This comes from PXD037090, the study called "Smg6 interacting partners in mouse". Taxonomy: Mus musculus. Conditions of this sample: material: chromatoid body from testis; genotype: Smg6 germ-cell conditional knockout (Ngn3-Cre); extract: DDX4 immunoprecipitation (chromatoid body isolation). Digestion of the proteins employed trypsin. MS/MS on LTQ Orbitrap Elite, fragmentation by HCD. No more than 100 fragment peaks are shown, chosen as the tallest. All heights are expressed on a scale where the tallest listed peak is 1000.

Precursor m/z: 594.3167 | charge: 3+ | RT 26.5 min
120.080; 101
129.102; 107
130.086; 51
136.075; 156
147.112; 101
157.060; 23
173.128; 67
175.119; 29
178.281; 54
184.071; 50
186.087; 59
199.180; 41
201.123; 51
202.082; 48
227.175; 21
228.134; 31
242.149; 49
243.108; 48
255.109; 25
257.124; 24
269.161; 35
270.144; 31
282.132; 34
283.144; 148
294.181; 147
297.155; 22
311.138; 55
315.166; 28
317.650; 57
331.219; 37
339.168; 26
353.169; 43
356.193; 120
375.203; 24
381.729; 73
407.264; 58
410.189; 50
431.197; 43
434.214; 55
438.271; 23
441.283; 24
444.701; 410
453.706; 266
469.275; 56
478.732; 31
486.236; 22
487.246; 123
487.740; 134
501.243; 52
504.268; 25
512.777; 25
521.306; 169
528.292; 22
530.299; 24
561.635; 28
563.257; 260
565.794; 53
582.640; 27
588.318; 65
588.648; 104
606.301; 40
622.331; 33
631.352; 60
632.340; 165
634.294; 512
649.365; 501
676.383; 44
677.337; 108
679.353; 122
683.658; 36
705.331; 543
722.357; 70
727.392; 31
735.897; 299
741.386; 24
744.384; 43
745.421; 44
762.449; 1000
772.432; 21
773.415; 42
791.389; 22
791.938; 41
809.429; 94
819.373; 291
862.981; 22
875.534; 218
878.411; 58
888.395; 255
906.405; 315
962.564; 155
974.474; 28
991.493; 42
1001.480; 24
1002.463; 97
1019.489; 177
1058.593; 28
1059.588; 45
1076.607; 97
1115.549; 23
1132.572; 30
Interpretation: RNYEAANSLIQNLFK
Confidence in the match: 99%
Alternative assignments: none in contention
Intensity explained: 78% | Bond coverage: 13 of 14 | Organism: Mus musculus | Order not shown by the fragments: R1-N2
Assignments: 120.080 imm(F), 129.102 y1-18, 130.086 y1-17, 136.075 imm(Y), 147.112 y1, 173.128 internal SL-28, 184.071 internal NS-18, 186.087 internal AN, 199.180 internal LI-28, 201.123 internal SL, 202.082 internal NS, 227.175 internal LI, 228.134 internal NL, 242.149 internal IQ, 243.108 internal QN, 257.124 internal AAN, 282.132 b4^2, 294.181 y2, 297.155 internal NSL-18, 315.166 internal NSL, 317.650 b5^2, 353.169 b6^2, 356.193 internal IQN, 375.203 internal NLF, 381.729 y6^2, 407.264 y3, 410.189 b7^2, 434.214 b3, 438.271 y7^2, 444.701 b8-18^2, 453.706 b8^2, 469.275 internal LIQN, 501.243 b9-18^2, 504.268 y13^3, 521.306 y4, 530.299 y9-17^2, 563.257 b4, 606.301 a5, 632.340 y5-17, 634.294 b5, 649.365 y5, 677.337 a6, 705.331 b6, 744.384 b13^2, 745.421 y6-17, 762.449 y6, 819.373 b7, 875.534 y7, 878.411 a8, 888.395 b8-18, 906.405 b8, 962.564 y8, 991.493 a9, 1001.480 b9-18, 1002.463 b9-17, 1019.489 b9, 1058.593 y9-18, 1059.588 y9-17, 1076.607 y9, 1115.549 b10-17, 1132.572 b10